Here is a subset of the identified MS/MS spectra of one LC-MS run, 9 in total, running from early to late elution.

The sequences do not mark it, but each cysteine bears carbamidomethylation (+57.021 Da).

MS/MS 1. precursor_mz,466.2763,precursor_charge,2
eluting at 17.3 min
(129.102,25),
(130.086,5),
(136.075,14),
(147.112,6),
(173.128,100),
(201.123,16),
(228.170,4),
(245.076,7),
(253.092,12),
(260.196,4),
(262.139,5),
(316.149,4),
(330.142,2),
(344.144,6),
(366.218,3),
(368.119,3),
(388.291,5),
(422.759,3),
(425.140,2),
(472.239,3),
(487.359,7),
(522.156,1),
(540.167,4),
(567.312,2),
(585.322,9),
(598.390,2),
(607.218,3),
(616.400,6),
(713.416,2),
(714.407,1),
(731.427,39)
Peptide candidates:
1. SIDEVKIK (confident)
Assigned peaks: y1-H2O (129.10); y1-NH3 (130.09); y1 (147.11); a2 (173.13); b2 (201.12); internal VK (228.17); internal DE (245.08); y2 (260.20); b3 (316.15); internal DEV (344.14); y6(2+) (366.22); y3 (388.29); y7(2+) (422.76); internal DEVK (472.24); y4 (487.36); y5-H2O (598.39); y5 (616.40); y6-H2O (713.42); y6-NH3 (714.41); y6 (731.43)

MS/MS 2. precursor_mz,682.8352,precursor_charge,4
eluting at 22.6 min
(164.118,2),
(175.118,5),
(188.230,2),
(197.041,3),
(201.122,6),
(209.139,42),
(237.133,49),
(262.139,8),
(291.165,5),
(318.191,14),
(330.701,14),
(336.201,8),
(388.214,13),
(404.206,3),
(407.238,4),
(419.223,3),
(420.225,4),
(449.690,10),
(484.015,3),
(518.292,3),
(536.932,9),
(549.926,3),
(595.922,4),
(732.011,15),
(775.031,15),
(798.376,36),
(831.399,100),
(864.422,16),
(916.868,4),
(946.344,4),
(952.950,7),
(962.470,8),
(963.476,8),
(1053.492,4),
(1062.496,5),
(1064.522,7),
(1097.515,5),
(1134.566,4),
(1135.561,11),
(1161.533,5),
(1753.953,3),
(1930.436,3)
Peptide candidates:
1. HVVAQANSPTDENGRFTEDRVMVR (fairly confident)
Assigned peaks: y1 (175.12); a2 (209.14); b2 (237.13); b3-H2O (318.19); y5(2+) (330.70); b3 (336.20); y6(2+) (388.21); b8(2+) (404.21); b4 (407.24); y13(3+) (536.93); y19(3+) (732.01); y21(3+) (798.38); y22(3+) (831.40); y23(3+) (864.42); y16-NH3(2+) (952.95); y18-NH3(2+) (1053.49); y19(2+) (1097.52); y9-H2O (1134.57); y9-NH3 (1135.56); y20(2+) (1161.53)

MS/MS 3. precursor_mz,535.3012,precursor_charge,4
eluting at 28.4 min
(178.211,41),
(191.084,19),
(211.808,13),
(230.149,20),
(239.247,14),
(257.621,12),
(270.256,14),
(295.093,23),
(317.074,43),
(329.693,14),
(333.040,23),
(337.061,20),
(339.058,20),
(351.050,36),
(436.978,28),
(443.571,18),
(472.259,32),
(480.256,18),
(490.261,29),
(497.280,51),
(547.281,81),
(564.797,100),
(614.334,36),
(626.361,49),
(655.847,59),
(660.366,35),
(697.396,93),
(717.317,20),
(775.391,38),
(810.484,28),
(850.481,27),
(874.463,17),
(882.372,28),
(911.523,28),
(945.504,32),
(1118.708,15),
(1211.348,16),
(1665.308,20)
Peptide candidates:
1. ADARHPPVVQGVTLASLHAAK (fairly confident)
Assigned peaks: b13(3+) (443.57); b9(2+) (472.26); b11(2+) (564.80); b12(2+) (614.33); y6 (626.36); b13-H2O(2+) (655.85); y7 (697.40); y8 (810.48); y9 (911.52)

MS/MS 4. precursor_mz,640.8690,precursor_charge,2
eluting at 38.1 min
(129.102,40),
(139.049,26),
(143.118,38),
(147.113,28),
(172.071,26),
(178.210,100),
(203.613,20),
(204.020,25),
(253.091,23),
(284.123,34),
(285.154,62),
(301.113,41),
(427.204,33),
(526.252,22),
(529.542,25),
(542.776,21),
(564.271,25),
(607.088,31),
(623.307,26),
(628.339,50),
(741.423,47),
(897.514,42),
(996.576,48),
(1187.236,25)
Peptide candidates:
1. NGIVGVIGPNGVGK (fairly confident)
Assigned peaks: y1-H2O (129.10); y1 (147.11); b2 (172.07); b3 (285.15); y7 (628.34); y8 (741.42); y10 (897.51); y11 (996.58)

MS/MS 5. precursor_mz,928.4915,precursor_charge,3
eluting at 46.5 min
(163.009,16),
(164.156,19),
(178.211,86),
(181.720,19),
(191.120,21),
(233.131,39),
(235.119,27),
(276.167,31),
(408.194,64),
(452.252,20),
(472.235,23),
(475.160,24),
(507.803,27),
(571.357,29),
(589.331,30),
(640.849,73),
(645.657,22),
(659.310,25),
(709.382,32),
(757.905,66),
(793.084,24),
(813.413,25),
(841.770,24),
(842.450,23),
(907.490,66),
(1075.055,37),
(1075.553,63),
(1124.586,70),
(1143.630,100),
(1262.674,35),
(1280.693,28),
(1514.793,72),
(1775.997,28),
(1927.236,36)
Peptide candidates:
1. M[+15.9949]IFKVGDTVVYPHHGAALIEAIETR (fairly confident)
Assigned peaks: a2 (233.13); internal PH (235.12); y2 (276.17); b3 (408.19); b5-CH4SO (571.36); y5 (589.33); y12(2+) (640.85); y13(2+) (709.38); y14(2+) (757.91); y20(2+) (1075.06); y20(2+) 13C (1075.55); y21(2+) (1124.59); y11 (1143.63); y12-H2O (1262.67); y12 (1280.69); y14 (1514.79)

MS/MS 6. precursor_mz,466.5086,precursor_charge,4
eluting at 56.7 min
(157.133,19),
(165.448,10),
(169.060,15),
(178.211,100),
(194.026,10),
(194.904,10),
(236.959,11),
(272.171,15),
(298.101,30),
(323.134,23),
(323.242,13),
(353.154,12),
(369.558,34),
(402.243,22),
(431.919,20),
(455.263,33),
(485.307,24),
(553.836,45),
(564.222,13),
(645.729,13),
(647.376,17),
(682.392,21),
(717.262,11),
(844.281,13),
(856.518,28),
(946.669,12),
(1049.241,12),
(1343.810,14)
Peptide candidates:
1. EGEAIAWHLLETLKPR (fairly confident)
Assigned peaks: b2-H2O (169.06); y2 (272.17); b3-H2O (298.10); y9(3+) (369.56); y11(3+) (455.26); y8(2+) (485.31); y9(2+) (553.84); y11(2+) (682.39); y7 (856.52)

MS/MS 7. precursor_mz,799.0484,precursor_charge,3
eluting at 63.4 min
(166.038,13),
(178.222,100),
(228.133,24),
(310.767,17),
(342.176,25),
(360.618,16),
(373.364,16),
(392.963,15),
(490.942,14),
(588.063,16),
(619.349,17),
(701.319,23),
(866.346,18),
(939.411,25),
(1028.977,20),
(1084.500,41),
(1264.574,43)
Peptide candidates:
1. VQNLTQFYHPLDMFGEWNR (fairly confident)
Assigned peaks: b2 (228.13); b3 (342.18); y11(2+) (701.32); y7 (939.41); y17(2+) (1084.50); y10 (1264.57)

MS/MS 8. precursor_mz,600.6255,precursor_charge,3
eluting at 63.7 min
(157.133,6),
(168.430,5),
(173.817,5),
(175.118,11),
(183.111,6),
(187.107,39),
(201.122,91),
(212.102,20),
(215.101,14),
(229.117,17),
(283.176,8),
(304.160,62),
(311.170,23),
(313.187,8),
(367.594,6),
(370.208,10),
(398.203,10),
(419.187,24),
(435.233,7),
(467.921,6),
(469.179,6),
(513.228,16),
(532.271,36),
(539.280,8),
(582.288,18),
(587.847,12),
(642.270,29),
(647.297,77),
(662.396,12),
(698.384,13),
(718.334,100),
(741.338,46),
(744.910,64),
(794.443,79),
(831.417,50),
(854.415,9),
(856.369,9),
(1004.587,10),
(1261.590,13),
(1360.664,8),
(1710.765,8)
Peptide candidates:
1. DIPNVSDEVLADLDER (confident)
Assigned peaks: y1 (175.12); internal VS (187.11); a2 (201.12); internal PN (212.10); b2 (229.12); y2 (304.16); internal PNV (311.17); internal PNVS (398.20); y3 (419.19); internal PNVSD (513.23); y4 (532.27); b5 (539.28); internal PNVSDE (642.27); y5 (647.30); y6 (718.33); b7 (741.34); y7 (831.42); y11 (1261.59); y12 (1360.66)

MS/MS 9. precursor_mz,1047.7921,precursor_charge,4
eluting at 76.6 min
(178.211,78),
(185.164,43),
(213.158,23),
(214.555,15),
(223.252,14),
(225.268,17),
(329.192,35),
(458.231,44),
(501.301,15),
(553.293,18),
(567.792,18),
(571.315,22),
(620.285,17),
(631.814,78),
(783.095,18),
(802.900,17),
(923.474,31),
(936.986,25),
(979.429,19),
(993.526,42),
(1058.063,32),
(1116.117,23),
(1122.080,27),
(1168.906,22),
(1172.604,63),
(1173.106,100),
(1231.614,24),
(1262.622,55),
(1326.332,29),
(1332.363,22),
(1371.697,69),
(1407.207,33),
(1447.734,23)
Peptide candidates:
1. IVAAAANAGHWAELAGGGQVTEQIFNDRIAELETLLEPGR (fairly confident)
Assigned peaks: a2 (185.16); b2 (213.16); y3 (329.19); y4 (458.23); y5 (571.32); b13(2+) (631.81); y16(2+) (936.99); y17(2+) (993.53); y19(2+) (1122.08); b34(3+) (1168.91); y20(2+) (1172.60); y20(2+) 13C (1173.11); b13 (1262.62); y25(2+) (1371.70); y26(2+) (1407.21)

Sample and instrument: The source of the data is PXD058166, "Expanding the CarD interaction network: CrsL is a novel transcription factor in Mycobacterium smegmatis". The material is from Mycolicibacterium smegmatis. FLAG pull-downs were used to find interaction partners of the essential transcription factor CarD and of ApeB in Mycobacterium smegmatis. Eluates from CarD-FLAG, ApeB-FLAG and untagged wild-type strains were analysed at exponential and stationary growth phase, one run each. Cleaved with trypsin. Spectra from Orbitrap Fusion Lumos, fragmentation method HCD.